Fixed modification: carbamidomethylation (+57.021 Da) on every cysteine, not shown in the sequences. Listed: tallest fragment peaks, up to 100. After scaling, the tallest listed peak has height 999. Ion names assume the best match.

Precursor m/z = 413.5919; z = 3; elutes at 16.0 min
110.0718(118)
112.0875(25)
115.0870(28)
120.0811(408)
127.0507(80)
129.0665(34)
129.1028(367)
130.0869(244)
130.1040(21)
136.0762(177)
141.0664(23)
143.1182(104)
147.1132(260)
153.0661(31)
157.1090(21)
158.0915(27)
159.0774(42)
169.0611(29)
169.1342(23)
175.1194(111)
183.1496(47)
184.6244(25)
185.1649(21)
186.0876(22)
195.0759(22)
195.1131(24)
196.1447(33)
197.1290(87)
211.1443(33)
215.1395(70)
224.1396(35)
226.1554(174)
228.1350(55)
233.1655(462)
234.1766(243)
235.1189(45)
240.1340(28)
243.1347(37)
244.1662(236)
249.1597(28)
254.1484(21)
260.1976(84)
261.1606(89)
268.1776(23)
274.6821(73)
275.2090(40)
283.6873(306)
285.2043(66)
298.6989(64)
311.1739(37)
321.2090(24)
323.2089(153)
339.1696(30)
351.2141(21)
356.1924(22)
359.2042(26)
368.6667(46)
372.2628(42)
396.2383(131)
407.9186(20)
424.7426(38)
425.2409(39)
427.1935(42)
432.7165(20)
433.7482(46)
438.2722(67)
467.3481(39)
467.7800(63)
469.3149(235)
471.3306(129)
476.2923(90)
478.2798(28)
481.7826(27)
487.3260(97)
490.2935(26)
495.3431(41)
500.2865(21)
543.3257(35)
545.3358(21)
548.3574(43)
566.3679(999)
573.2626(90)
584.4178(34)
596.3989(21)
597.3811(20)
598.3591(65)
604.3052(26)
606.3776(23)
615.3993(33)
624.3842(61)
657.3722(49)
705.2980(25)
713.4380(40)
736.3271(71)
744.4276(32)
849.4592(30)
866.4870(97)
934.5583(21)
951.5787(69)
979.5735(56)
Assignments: y1 at 147.1132; y2 at 260.1976; y5 at 487.3260; y5 2+ at 244.1662; y7 at 744.4276; b2 at 285.2043; b4 at 495.3431; b5 at 624.3842; b8 at 866.4870; b8 2+ at 433.7482; b9 at 979.5735; b9 2+ at 490.2935; y1-H2O at 129.1028; y1-NH3 at 130.0869; y6-NH3 at 598.3591; b2-NH3 at 268.1776; b5-H2O at 606.3776; b8-NH3 at 849.4592; b8-H2O 2+ at 424.7426; a4 at 467.3481; a9 at 951.5787; precursor-NH3 3+ at 407.9186; imm R-NH3 at 112.0875; b8-H2O 2+ isotope at 425.2409
Proposed peptide: RKPLEQGGLLK
Confidence: firm, 99%
Mods: none; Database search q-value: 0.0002; Neutral mass: 1237.754 Da; Order not shown by the fragments: R1-K2, P3-L4

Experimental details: Enzymatic digestion was performed using trypsin. Instrument = Orbitrap Fusion Lumos; fragmentation = HCD.